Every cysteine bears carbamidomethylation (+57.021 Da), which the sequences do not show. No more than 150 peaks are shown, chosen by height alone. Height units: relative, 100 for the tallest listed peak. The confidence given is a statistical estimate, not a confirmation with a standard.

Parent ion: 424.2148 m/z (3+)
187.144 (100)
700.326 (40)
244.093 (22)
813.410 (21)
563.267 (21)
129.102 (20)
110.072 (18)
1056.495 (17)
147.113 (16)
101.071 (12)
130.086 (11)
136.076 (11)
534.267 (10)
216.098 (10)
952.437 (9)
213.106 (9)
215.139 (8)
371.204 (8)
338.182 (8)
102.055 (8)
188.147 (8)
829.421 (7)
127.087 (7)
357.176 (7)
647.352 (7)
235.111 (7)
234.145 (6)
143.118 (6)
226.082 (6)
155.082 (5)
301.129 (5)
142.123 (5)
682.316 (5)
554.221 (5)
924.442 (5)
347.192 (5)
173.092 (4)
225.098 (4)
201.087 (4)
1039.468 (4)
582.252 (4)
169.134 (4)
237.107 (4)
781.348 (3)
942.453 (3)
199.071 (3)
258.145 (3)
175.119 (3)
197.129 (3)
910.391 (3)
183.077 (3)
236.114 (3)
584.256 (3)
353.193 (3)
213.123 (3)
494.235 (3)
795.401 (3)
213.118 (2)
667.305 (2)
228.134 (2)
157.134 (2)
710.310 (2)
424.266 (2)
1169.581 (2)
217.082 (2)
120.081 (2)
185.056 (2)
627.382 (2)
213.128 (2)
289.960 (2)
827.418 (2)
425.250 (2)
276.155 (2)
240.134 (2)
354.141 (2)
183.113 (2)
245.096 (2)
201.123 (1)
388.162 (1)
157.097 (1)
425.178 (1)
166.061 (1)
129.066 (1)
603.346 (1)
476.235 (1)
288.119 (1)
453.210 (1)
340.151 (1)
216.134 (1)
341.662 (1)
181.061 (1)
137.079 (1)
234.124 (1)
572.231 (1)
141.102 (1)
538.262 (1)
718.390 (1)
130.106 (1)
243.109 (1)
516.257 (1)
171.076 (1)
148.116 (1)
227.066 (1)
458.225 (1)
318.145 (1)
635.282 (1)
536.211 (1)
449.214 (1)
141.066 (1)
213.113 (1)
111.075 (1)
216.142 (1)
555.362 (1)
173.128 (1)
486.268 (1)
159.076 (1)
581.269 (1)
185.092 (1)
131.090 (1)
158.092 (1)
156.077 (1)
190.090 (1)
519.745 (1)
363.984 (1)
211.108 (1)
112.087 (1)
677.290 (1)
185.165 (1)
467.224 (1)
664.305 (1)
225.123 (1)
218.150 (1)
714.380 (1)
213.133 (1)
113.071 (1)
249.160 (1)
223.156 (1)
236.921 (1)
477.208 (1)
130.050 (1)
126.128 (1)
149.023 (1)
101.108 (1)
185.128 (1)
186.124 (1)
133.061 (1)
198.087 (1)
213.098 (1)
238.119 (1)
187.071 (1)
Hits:
* TINEIHSEAEK: 0.99
Mods: none
Elemental formula: C53H87N15O21
Calculated mass: 1269.6201 Da
Intensity explained: 64%
Bond coverage: 10 of 10
Measured neutral mass: 1269.623 Da
Assigned peaks: 101.108: imm(K); 102.055: imm(E); 110.072: imm(H); 111.075: imm(H) iso1; 129.102: y1-H2O+; 130.086: y1-NH3+; 130.106: y1-H2O+ iso1; 131.090: y1-NH3+ iso1; 147.113: y1+; 148.116: y1+ iso1; 173.092: internal EA-CO; 183.077: internal EA-H2O; 187.144: a2+; 188.147: a2+ iso1; 197.129: b2-H2O+; 199.071: internal SE-H2O; 201.087: internal EA; 215.139: b2+; 216.098: internal NE-CO; 216.142: b2+ iso1; 217.082: internal SE; 225.098: internal HS; 226.082: internal NE-H2O; 228.134: internal IN; 244.093: internal NE; 245.096: internal NE iso1; 258.145: y2-H2O+; 276.155: y2+; 288.119: internal SEA; 338.182: internal IHS; 341.662: y6-H2O++; 347.192: y3+; 354.141: internal HSE; 357.176: internal INE; 425.178: internal HSEA; 458.225: b4+; 467.224: internal EIHS; 476.235: y4+; 494.235: internal NEIH; 519.745: y9-H2O++; 563.267: y5+; 682.316: y6-H2O+; 700.326: y6+; 795.401: b7+; 813.410: y7+; 924.442: b8+; 942.453: y8+; 1039.468: y9-NH3+; 1056.495: y9+; 1169.581: y10+

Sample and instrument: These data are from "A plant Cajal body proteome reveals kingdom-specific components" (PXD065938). Biological source: Nicotiana benthamiana. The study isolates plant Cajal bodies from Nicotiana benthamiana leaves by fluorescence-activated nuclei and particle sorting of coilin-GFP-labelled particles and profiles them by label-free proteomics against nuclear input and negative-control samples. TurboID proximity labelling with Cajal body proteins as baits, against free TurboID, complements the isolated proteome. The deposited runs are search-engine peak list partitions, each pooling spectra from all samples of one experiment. Recorded for this sample: material: leaf; extract: streptavidin-enriched biotinylated proteins; treatment: biotin labelling; method: Q Exactive HF, top7; pooled peak list. Proteins were digested with trypsin. Fragment m/z values are singly charged equivalents where a charge could be assigned, and as recorded otherwise.